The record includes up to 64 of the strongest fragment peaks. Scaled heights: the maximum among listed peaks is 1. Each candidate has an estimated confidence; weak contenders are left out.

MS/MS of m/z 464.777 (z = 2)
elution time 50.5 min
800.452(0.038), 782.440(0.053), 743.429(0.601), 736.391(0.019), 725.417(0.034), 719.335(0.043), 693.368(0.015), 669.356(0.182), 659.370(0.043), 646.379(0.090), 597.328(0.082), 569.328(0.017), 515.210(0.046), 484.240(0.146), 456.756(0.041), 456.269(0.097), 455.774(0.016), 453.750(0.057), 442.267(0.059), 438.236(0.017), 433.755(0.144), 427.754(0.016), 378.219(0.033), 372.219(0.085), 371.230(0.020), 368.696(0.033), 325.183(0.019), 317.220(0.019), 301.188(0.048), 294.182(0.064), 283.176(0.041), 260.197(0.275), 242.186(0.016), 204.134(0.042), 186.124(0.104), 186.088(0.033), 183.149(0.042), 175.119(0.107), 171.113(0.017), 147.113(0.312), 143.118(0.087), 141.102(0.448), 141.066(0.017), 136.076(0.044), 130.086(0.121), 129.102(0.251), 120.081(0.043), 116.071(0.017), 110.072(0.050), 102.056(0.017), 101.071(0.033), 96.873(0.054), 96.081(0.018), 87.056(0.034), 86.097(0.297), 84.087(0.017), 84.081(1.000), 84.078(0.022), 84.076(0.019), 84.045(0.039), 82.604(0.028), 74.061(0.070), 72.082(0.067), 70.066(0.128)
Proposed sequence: K(+57.02)PGTVEIK
Confidence: 0.55
Runners-up: (+57.02)-KPGTVEIK, 0.30
Precursor neutral mass: 927.539 Da
Matched peaks (best match):
| m/z | ion |
|---|---|
| 147.113 | y1 |
| 260.197 | y2 |
| 646.379 | y6 |
| 743.429 | y7 |
| 372.219 | y7 2+ |
| 283.176 | b2 |
| 669.356 | b6 |
| 782.440 | b7 |
| 129.102 | y1-H2O |
| 130.086 | y1-NH3 |
| 242.186 | y2-H2O |
| 371.230 | y3-H2O |
| 725.417 | y7-H2O |
| 455.774 | precursor-H2O 2+ |
| 484.240 | int. PGTVE |
| 597.328 | int. PGTVEI |
| 70.066 | imm P |
| 72.082 | imm V |
| 74.061 | imm T |
| 84.045 | imm E-H2O |
| 84.081 | imm K-NH3 |
| 86.097 | imm L/I |
| 102.056 | imm E |

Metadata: Proteolytic enzyme: trypsin. Acquisition: HCD on Q Exactive.